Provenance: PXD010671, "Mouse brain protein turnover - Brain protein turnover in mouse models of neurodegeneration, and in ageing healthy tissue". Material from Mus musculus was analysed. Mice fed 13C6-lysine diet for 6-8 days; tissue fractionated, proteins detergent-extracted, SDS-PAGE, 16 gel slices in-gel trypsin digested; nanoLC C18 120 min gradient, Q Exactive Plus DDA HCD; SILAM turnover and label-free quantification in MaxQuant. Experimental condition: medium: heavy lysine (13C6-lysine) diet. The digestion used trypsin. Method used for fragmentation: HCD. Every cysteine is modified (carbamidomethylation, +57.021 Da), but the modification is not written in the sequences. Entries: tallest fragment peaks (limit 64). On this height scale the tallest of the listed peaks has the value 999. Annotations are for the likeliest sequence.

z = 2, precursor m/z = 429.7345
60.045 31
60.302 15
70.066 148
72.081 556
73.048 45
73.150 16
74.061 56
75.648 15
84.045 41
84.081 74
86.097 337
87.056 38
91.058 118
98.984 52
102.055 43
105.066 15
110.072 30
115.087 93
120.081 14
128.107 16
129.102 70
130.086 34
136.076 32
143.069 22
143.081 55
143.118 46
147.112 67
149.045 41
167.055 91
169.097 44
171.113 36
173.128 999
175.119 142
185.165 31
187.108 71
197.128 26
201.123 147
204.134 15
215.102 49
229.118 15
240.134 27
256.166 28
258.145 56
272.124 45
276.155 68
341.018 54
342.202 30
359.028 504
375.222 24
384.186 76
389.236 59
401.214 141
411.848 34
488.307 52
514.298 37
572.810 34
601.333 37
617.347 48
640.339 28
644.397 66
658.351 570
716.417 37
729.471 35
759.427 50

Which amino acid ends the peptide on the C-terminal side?
R = arginine.

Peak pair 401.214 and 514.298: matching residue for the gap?
Delta = 113.084; match: leucine or isoleucine (L/I) (residue mass 113.084).

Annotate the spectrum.
60.045 a1+; 70.066 P immonium; 84.045 E-H2O immonium; 86.097 L/I immonium; 102.055 E immonium; 143.118 int IG-CO; 171.113 int IG; 173.128 a2+; 175.119 y1+; 201.123 b2+; 240.134 b3-H2O+; 258.145 b3+; 384.186 y3-NH3+; 401.214 y3+; 514.298 y4+; 601.333 y5+; 640.339 y6-H2O+; 658.351 y6+

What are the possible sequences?
SIGSLPER
How sure: confident, 98%
Looks chimeric with: AAVELVEK/2 at m/z 429.75, with 143.081 b2+; 147.112 y1+; 276.155 y2+; 375.222 y3+; 488.307 y4+; 617.347 y5+; 716.417 y6+